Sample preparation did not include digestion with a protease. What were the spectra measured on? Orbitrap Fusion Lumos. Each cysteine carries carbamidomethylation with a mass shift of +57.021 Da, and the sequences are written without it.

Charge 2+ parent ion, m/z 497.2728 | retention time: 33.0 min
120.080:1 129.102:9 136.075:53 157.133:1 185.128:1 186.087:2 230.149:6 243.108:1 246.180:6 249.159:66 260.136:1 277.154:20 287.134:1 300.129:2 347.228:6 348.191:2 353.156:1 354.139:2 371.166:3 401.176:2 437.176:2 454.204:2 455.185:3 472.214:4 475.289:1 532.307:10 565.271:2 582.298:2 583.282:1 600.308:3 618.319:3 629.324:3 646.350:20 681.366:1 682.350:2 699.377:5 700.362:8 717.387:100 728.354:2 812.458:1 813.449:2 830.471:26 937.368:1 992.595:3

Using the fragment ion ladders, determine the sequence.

Precursor (2+) at m/z 497.2728: neutral mass 992.531 Da.

Start at 19.018 (water plus a proton) and follow the y series from the C-terminus:
y2 246.180: +227.162 = a gap that could be K + V
y3 347.228: +101.048 = T
y4 475.289: +128.061 = Q
y5 532.307: +57.018 = G
y6 646.350: +114.043 = N
y7 717.387: +71.037 = A
y8 830.471: +113.084 = L/I
The last y ion falls 163.07 short of MH+, which corresponds to Y

b ions: N-terminus first, starting mass one proton (1.007):
b2 277.154: +276.147 = a gap that could be L/I + Y
b3 348.191: +71.037 = A

Putting the steps together: YLANGQT[gap 227.162]. This is not a full sequence. Leu and Ile weigh the same, so both are written L.

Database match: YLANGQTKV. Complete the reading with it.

227.162 Da is KV, whose residues add up to 227.163.
Whole peptide: calculated 992.529 Da, measured 992.531.

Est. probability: 99%
Peak assignments:
136.075	imm. Y
157.133	LA-CO internal
185.128	LA internal
186.087	AN internal
230.149	TK internal
243.108	ANG internal
246.180	y2
249.159	a2
277.154	b2
287.134	GQT internal
300.129	NGQ internal
347.228	y3
348.191	b3
371.166	ANGQ internal
401.176	NGQT internal
475.289	y4
532.307	y5
629.324	y6-NH3
646.350	y6
699.377	y7-H2O
700.362	y7-NH3
717.387	y7
812.458	y8-H2O
813.449	y8-NH3
830.471	y8